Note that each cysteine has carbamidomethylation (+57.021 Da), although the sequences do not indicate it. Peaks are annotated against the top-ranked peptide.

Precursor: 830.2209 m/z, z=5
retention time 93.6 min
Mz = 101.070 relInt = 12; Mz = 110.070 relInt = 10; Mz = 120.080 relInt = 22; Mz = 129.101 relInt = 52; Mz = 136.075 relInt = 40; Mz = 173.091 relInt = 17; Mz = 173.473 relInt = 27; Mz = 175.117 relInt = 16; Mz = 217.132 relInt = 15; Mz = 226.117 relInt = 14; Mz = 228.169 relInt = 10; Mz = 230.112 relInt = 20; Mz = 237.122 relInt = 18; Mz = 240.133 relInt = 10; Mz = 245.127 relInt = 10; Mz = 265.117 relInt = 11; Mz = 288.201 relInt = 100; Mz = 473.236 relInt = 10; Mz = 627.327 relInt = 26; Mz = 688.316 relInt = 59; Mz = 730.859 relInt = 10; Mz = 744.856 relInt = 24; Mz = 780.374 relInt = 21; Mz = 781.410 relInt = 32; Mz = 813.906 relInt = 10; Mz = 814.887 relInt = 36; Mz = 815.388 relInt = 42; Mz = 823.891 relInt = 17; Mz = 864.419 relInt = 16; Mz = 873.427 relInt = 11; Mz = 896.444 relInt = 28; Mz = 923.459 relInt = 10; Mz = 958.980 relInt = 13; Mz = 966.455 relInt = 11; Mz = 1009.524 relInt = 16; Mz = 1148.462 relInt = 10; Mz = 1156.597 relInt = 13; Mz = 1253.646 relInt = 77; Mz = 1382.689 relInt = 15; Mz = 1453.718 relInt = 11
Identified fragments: 175.117 = y1, 288.201 = y2, 781.410 = y6, 896.444 = y7, 1009.524 = y8, 1156.597 = y9, 1253.646 = y10, 627.327 = y10++, 1382.689 = y11, 1453.718 = y12, 228.169 = b2, 688.316 = b11++, 744.856 = b12++, 780.374 = b13++, 823.891 = b14++, 873.427 = b15++, 814.887 = b14-H2O++, 815.388 = b14-NH3++, 864.419 = b15-H2O++, 173.091 = int. AT, 217.132 = int. PF-CO, 230.112 = int. TQ, 237.122 = int. TY-CO, 245.127 = int. PF, 265.117 = int. TY, 473.236 = int. PFID, 101.070 = imm(Q), 110.070 = imm(H), 120.080 = imm(F), 136.075 = imm(Y)
Candidate: VKVENHYDFQDIASVVALTQTYATAEPFIDSKYDIR
Probability: 0.90
Could also be: nothing close
Chemical formula: C188H284N46O60; Error: +2.3 ppm; Explained intensity: 82%; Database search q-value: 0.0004; Source protein: Synapsin-2 (SYN2, Q92777); Residues: 280-315; Precursor neutral mass: 4146.068 Da; Order not shown by the fragments: V1-K2, V3-D11, V16-T24, S31-D34

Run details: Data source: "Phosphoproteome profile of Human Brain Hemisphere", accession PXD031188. The sample is from Homo sapiens. Sample details: material: brain, cerebellar vermis; hemisphere: left; extract: TiO2 phosphopeptide enrichment. Enzyme: trypsin. Note that the data were acquired on Orbitrap Fusion with HCD fragmentation.